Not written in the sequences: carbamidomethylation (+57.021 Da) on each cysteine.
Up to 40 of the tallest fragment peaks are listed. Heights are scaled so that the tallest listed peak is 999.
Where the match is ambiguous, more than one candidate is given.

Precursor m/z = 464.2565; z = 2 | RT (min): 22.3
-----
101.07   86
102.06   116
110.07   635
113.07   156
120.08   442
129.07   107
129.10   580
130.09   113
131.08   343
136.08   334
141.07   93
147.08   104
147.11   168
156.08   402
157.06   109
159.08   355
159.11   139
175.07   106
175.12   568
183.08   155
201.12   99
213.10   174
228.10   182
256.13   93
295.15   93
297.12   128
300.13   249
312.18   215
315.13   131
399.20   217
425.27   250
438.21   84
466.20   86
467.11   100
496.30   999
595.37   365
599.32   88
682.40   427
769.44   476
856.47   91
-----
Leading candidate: ASSSVALHR
Probability: 99%
Molecular formula: C38H66N14O13 | Error: +5.5 ppm | Explained intensity: 57% | Bond coverage: 8 of 8 | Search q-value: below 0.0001 | Measured neutral mass: 926.498 Da
Peaks accounted for: 110.07 -> immonium H | 131.08 -> a2 | 141.07 -> b2-18 | 147.08 -> internal SS-28 | 157.06 -> internal SS-18 | 159.08 -> b2 | 175.07 -> internal SS | 175.12 -> y1 | 228.10 -> b3-18 | 295.15 -> y2-17 | 312.18 -> y2 | 315.13 -> b4-18 | 425.27 -> y3 | 496.30 -> y4 | 595.37 -> y5 | 682.40 -> y6 | 769.44 -> y7 | 856.47 -> y8

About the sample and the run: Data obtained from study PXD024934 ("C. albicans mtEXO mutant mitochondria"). The sample originates from Candida albicans. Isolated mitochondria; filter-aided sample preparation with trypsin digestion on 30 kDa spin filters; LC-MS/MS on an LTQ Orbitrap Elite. Experimental condition: material: isolated mitochondria; extract: FASP trypsin digest. Protease for the digest: trypsin. The instrument in this experiment was LTQ Orbitrap Elite; ions were fragmented by HCD.